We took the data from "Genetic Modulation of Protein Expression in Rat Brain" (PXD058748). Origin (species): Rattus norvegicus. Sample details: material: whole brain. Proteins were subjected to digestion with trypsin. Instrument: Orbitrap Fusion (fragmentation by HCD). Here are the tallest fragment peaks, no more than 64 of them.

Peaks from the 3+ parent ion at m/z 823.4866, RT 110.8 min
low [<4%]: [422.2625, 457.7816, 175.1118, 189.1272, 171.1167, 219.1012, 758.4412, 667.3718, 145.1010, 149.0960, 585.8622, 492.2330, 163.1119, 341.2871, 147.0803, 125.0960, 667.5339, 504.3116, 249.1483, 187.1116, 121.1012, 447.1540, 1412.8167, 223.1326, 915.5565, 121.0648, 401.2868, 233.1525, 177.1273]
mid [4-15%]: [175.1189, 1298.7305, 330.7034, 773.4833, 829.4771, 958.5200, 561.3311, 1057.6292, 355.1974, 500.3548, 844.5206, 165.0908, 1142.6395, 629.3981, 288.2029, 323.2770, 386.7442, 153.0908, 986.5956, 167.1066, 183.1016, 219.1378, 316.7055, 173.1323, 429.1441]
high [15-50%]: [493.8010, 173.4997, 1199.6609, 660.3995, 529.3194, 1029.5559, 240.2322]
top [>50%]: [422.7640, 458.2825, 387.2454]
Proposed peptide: (tmtpro)-QAGVLAAAALVGLAEAEEVLLR
Confidence: 99%
PTMs: a TMTpro tag on the N-terminus | Molecular formula: C104[13C]7H191N27[15N]2O33 | Theoretical neutral mass: 2467.4335 Da | Precursor mass error: +1.8 ppm | Share of listed intensity explained: 28% | Bond coverage: 20 of 21 | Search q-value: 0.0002 | Protein: Threonine aldolase 1 (Tha1, M0R6H1) | Location: 277-298 | Measured neutral mass: 2467.438 Da | Order taken from the database: Q1-A2
Fragment matches: y(1) at 175.12, y(2) at 288.20, y(3) at 401.29, y(4) at 500.35, b(2) at 504.31, b(3) at 561.33, y(5) at 629.40, b(4) at 660.40, y(6) at 758.44, b(5) at 773.48, y(7) at 829.48, b(6) at 844.52, b(7) at 915.56, y(8) at 958.52, b(8) at 986.60, y(9) at 1029.56, b(9) at 1057.63, y(10) at 1142.64, y(11) at 1199.66, y(12) at 1298.73